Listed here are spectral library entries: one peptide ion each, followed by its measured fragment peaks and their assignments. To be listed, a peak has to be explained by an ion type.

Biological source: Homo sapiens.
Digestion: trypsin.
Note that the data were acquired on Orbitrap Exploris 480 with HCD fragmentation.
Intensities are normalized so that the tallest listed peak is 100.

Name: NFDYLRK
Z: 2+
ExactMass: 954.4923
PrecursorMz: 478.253
peakList:
  120.081: 100  # immonium F
  694.387: 98  # y5+
  234.124: 79  # a2+
  129.102: 69  # y1-H2O+
  136.076: 68  # immonium Y
  579.361: 54  # y4+
  147.113: 21  # y1+
  841.457: 17  # y6+
  245.093: 16  # b2-NH3+
  421.232: 15  # y6++
  130.087: 14  # y1-NH3+
  262.121: 13  # b2+
  416.299: 12  # y3+
  676.379: 11  # y5-H2O+
  677.365: 10  # y5-NH3+
  251.102: 8  # internal DY-CO
  347.700: 7  # y5++
  263.102: 7  # internal FD
  279.097: 6  # internal DY
  548.284: 6  # internal DYLR
  290.186: 5  # y4++
Conf.: fairly high, 95%